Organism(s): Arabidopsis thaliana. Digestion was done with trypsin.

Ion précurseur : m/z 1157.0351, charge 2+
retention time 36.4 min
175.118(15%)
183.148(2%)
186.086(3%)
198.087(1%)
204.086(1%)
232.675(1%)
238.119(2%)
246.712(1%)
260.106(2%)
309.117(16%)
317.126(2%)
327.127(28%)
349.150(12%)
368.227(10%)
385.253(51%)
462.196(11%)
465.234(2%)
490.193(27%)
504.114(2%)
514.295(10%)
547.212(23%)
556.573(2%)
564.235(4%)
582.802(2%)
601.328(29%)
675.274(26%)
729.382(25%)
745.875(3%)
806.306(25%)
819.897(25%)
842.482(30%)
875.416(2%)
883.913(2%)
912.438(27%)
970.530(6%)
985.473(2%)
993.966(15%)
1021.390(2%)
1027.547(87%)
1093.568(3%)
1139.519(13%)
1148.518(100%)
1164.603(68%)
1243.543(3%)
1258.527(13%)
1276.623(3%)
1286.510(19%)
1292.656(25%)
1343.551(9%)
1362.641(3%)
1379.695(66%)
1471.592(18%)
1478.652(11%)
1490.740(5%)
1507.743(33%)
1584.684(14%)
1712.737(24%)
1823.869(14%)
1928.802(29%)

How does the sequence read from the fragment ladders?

The precursor m/z of 1157.0351 at charge 2+ translates to a neutral mass of 2312.056 Da.

y series, read from the C-terminus, starting from water plus a proton (19.018):
y1 175.118: +156.100 = R
y3 385.253: +210.135 = possibly L/I + P (order not shown)
y4 514.295: +129.042 = E
y5 601.328: +87.033 = S
y6 729.382: +128.054 = Q
y8 970.530: +241.148 = possibly L/I + Q (order not shown)
y9 1027.547: +57.017 = G
y10 1164.603: +137.056 = H
y11 1292.656: +128.053 = Q
y12 1379.695: +87.039 = S
y13 1507.743: +128.048 = Q
y? 1823.869: +316.126 = an unassigned stretch
Beyond the last y ion, up to the whole peptide (MH+): 489.19 = an unassigned stretch

b series from the N-terminal end, starting value H+ (1.007):
b? 327.127: +326.120 = maybe Y + Y
b? 490.193: +163.066 = Y
b? 547.212: +57.019 = G
b? 675.274: +128.062 = Q
b? 806.306: +131.032 = M
b? 1021.390: +215.084 = possibly N + T, or Q + S (order not shown)
b? 1286.510: +265.120 = possibly H + Q (order not shown)
b? 1343.551: +57.041 = G
b? 1471.592: +128.041 = Q
b? 1584.684: +113.092 = L/I
b? 1712.737: +128.053 = Q
b? 1928.802: +216.065 = possibly D + T, or E + S (order not shown)
Going from the last b ion to the whole peptide (MH+ minus water): 366.25 = an unassigned stretch

Putting the steps together: <326.120>YGQMQSQHGQLQSE<210.135>R. This is not a full sequence. L is written for L/I.

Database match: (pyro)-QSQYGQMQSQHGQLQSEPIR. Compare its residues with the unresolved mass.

The gap of 326.120 is (pyro)-QSQ, calculated 326.123.
The gap of 210.135 is PI, calculated 210.137.
Whole peptide: calculated 2312.060 Da, measured 2312.056.

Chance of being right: 0.99
Explained peaks: y1 = 175.118, internal GQ = 186.086, internal QM = 260.106, b3-18 = 309.117, internal GQM = 317.126, b3 = 327.127, internal QYG = 349.150, y3-17 = 368.227, y3 = 385.253, a4 = 462.196, b4 = 490.193, y4 = 514.295, b5 = 547.212, y10^2+ = 582.802, y5 = 601.328, b6 = 675.274, y6 = 729.382, y13-17^2+ = 745.875, b7 = 806.306, y14^2+ = 819.897, y15-17^2+ = 875.416, y16^2+ = 912.438, y8 = 970.530, y17^2+ = 993.966, b9 = 1021.390, y9 = 1027.547, precursor-17^2+ = 1148.518, y10 = 1164.603, b11 = 1286.510, y11 = 1292.656, b12 = 1343.551, y12 = 1379.695, b13 = 1471.592, y13-17 = 1490.740, y13 = 1507.743, b14 = 1584.684, b15 = 1712.737, y16 = 1823.869, b17 = 1928.802